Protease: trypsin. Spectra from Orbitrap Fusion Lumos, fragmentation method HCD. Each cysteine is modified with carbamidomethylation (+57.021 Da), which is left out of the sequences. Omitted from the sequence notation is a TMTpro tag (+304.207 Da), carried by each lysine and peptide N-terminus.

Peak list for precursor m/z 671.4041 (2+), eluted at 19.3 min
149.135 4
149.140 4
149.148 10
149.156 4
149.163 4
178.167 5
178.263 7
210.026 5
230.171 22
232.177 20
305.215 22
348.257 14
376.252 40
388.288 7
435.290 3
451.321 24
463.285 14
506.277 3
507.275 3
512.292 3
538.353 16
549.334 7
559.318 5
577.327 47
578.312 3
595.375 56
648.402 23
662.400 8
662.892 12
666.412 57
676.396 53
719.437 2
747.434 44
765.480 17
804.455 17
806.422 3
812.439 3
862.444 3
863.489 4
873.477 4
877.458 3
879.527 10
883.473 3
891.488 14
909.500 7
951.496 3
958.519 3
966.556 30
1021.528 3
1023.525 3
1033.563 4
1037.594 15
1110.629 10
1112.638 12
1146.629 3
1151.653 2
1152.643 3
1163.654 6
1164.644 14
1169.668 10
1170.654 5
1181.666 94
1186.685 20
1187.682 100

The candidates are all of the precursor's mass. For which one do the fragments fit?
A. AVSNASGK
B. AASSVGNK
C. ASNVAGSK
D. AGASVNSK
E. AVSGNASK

Best fit: C
Matched b and y fragment ions: 8 for A, 4 for B, 14 for C, 6 for D and 6 for E.

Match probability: 0.99
Fragment annotation: 305.215 -> tag ion, 348.257 -> a1, 376.252 -> b1, 435.290 -> a2, 451.321 -> y1, 463.285 -> b2, 538.353 -> y2, 549.334 -> a3, 559.318 -> b3-H2O, 577.327 -> b3, 595.375 -> y3, 648.402 -> y4-H2O, 662.400 -> p-H2O++, 662.892 -> p-NH3++, 666.412 -> y4, 676.396 -> b4, 719.437 -> a5, 747.434 -> b5, 765.480 -> y5, 804.455 -> b6, 863.489 -> a7, 873.477 -> b7-H2O, 879.527 -> y6, 891.488 -> b7, 966.556 -> y7